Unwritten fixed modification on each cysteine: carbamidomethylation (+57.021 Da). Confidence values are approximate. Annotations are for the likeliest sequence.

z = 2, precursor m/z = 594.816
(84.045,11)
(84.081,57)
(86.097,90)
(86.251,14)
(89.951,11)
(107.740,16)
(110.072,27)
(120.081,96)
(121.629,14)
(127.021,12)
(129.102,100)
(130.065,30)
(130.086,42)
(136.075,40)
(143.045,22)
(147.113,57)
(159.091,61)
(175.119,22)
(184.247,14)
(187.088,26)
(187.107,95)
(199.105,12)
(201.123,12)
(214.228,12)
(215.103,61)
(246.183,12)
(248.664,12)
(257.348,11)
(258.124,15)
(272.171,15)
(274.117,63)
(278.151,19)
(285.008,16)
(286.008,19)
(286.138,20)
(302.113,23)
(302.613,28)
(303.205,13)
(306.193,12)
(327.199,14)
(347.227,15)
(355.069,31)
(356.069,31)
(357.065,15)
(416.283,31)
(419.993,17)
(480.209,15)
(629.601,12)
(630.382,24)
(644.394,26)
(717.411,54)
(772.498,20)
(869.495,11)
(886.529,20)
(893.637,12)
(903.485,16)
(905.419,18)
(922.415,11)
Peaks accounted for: immonium K-NH3 (84.08), immonium L/I (86.10), y1-H2O+ (129.10), y1-NH3+ (130.09), y1+ (147.11), immonium W (159.09), a2+ (187.11), b2+ (215.10), b3+ (286.14), y3+ (347.23), y6+ (630.38), y7+ (717.41), y8+ (903.49)
Possible peptides:
  DVAWSPSVLSK - 99%
Modifications: none | Chemical formula: C54H85N13O17 | Explained intensity: 43% | Source protein: Protein transport protein SEC13 (ASPBRDRAFT_196966, A0A1L9UIG1) | Protein positions: 225-235 | Measured neutral mass: 1187.617 Da

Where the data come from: The origin of the sample is Aspergillus brasiliensis CBS 101740. The sample: strain: CBS 101740; material: conidia; treatment: pulsed light; dose: 1.24 J/cm2. Cleavage enzyme: trypsin. The measurements were made on Q Exactive HF.